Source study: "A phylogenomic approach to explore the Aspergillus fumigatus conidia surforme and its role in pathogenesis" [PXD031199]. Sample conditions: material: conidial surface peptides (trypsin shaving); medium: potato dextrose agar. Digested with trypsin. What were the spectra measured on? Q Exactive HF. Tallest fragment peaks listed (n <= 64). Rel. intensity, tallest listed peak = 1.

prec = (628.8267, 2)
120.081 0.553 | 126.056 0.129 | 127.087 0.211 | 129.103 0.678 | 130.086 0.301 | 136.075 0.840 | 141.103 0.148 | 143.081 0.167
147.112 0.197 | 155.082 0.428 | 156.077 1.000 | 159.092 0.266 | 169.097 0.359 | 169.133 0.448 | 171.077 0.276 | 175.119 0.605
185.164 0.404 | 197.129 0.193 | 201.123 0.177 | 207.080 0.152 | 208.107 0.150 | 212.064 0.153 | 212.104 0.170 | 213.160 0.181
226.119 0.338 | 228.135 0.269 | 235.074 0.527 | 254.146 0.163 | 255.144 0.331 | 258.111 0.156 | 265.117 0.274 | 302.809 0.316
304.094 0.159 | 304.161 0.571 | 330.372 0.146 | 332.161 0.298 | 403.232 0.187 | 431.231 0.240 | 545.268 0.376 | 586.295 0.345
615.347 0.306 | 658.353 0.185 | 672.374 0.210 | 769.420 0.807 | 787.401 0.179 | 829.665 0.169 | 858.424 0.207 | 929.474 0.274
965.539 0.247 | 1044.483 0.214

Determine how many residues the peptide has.
Residue count: 12.

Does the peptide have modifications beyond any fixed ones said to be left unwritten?
No, there is none to report.

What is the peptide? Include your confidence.
VLDAAELPSADR - 99%

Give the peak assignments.
175.119 -> y1+; 545.268 -> y5+; 658.353 -> y6+; 787.401 -> y7+; 858.424 -> y8+; 929.474 -> y9+; 1044.483 -> y10+; 213.160 -> b2+; 185.164 -> a2+

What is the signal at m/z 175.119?
Ion: y1+. m/z: 175.119. Corresponds to the last residue (R), charge 1+.

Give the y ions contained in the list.
y1, y5, y6, y7, y8, y9 and y10.